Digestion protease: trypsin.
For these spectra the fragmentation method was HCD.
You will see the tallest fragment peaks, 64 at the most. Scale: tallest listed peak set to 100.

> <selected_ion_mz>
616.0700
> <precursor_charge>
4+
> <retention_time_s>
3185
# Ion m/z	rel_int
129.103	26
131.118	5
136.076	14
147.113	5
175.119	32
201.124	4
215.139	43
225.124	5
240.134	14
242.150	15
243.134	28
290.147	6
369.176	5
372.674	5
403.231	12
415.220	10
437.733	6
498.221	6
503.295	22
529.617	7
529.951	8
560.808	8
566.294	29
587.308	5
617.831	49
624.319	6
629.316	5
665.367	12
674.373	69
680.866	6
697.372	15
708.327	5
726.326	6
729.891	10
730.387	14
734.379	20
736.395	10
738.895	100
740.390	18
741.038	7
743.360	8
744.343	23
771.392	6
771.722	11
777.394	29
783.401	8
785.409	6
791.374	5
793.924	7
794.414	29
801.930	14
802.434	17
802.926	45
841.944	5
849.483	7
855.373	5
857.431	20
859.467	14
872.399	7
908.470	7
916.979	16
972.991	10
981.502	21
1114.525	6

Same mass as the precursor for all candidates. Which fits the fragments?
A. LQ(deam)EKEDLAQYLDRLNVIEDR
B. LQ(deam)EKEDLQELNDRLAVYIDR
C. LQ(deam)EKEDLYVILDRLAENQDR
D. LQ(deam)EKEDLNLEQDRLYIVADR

B

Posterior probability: 99%
Peak annotations: y12^2+ at 738.895; y11^2+ at 674.373; y10^2+ at 617.831; y13^2+ at 802.926; a2 at 215.139; y1 at 175.119; y4 at 566.294; y13-NH3^2+ at 794.414; b2 at 243.134; b6 at 744.343; y8^2+ at 503.295; y16^2+ at 981.502; b7 at 857.431; y18^3+ at 740.390; y15^2+ at 916.979; y17^3+ at 697.372; LQ internal at 242.150; imm. Y at 136.076; y14^2+ at 859.467; y12-NH3^2+ at 730.387; y3 at 403.231; y5 at 665.367; y6 at 736.395; y12-H2O^2+ at 729.891; y16-NH3^2+ at 972.991; y19^3+ at 783.401; y9^2+ at 560.808; y7 at 849.483; y13-H2O^2+ at 793.924; y15-NH3^2+ at 908.470; y2 at 290.147; b9 at 1114.525; b6-H2O at 726.326; b6^2+ at 372.674; b2-H2O at 225.124; b5 at 629.316